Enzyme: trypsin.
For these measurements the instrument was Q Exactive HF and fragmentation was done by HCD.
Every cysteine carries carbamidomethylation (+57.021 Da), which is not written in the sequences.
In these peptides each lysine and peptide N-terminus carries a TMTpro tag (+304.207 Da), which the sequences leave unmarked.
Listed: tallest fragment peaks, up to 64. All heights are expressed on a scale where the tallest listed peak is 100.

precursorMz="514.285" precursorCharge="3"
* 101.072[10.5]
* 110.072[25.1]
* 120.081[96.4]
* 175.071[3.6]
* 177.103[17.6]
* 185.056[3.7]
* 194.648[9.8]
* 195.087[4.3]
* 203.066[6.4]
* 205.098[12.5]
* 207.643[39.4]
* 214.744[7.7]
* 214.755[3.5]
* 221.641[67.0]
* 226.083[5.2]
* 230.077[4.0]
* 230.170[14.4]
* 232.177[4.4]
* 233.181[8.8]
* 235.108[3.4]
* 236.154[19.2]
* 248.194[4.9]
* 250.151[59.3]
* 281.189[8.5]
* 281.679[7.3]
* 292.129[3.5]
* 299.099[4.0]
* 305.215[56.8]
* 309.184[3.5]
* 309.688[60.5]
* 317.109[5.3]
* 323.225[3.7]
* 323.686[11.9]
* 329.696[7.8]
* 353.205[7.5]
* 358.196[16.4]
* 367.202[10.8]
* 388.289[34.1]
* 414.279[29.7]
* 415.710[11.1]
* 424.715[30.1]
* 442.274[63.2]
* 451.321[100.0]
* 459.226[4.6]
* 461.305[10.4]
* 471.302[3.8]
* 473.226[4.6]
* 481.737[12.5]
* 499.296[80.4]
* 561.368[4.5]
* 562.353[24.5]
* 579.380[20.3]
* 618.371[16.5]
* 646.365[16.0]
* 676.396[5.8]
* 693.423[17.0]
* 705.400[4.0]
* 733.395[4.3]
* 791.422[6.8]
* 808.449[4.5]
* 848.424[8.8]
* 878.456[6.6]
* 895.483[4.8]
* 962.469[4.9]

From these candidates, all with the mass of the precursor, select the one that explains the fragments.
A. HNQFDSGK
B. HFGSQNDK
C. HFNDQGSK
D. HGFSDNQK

Select D (HGFSDNQK). Looking at matched b and y ions, we get 3 for A, 9 for B, 3 for C and 17 for D.

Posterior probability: 0.99
Fragment matches: 451.321 (y1), 579.380 (y2), 693.423 (y3), 808.449 (y4), 895.483 (y5), 442.274 (b1), 221.641 (b1²⁺), 499.296 (b2), 250.151 (b2²⁺), 646.365 (b3), 323.686 (b3²⁺), 733.395 (b4), 367.202 (b4²⁺), 848.424 (b5), 424.715 (b5²⁺), 962.469 (b6), 481.737 (b6²⁺), 561.368 (y2-H2O), 562.353 (y2-NH3), 281.679 (y2-NH3²⁺), 676.396 (y3-NH3), 791.422 (y4-NH3), 878.456 (y5-NH3), 358.196 (b4-H2O²⁺), 415.710 (b5-H2O²⁺), 473.226 (b6-NH3²⁺), 414.279 (a1), 471.302 (a2), 618.371 (a3), 705.400 (a4), 175.071 (internal-SD-CO), 177.103 (internal-GF-CO), 185.056 (internal-SD-H2O), 203.066 (internal-SD), 205.098 (internal-GF), 230.077 (internal-DN), 235.108 (internal-FS), 292.129 (internal-GFS), 299.099 (internal-SDN-H2O), 317.109 (internal-SDN), 101.072 (imm. Q), 110.072 (imm. H), 120.081 (imm. F), 305.215 (intact tag)